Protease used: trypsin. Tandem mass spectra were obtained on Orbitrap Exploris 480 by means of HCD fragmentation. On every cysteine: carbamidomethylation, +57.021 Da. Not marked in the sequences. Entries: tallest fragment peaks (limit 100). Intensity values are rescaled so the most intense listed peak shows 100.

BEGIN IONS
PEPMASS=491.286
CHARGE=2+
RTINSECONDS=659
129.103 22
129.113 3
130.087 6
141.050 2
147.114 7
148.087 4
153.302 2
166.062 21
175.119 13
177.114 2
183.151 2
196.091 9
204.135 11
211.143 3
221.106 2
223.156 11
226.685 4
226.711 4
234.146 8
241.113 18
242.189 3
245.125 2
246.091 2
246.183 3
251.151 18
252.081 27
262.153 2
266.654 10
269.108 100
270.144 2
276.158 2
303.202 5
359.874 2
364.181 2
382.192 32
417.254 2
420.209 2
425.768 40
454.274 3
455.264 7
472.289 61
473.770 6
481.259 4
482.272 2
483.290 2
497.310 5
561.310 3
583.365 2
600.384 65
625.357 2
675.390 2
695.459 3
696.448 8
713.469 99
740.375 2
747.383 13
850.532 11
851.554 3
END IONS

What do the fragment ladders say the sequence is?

Neutral mass 980.557 Da (precursor m/z 491.286, 2+).

y series | from C-terminus | start H2O + H+ (19.018):
y1 175.119: +156.101 = R
y2 262.153: +87.034 = S
y4 472.289: +210.136 = a gap that may be L/I + P (this step gives no order)
y5 600.384: +128.095 = K
y6 713.469: +113.085 = L/I
y7 850.532: +137.063 = H
From the last y ion up to MH+: 131.03 = M

b ladder (N-terminus first), start = proton (1.007):
b2 269.108: +268.101 = a gap that may be H + M (this step gives no order)
b3 382.192: +113.084 = L/I

So far the sequence reads MHLK<210.136>SR, with masses in place of the unread parts. Leu and Ile weigh the same, so both are written L.

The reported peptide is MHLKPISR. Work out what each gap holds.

The gap of 210.136 is PI, calculated 210.137.
Calculated mass 980.559 Da; observed 980.557 Da.

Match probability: 99%
What each peak is:
mz,ion
175.119,y1
262.153,y2
472.289,y4
600.384,y5
713.469,y6
850.532,y7
425.768,y7 2+
269.108,b2
382.192,b3
245.125,y2-NH3
454.274,y4-H2O
455.264,y4-NH3
695.459,y6-H2O
696.448,y6-NH3
417.254,y7-NH3 2+
364.181,b3-H2O
241.113,a2
183.151,internal-PI-CO
211.143,internal-PI
223.156,internal-HL-CO
242.189,internal-LK
251.151,internal-HL
129.113,imm. R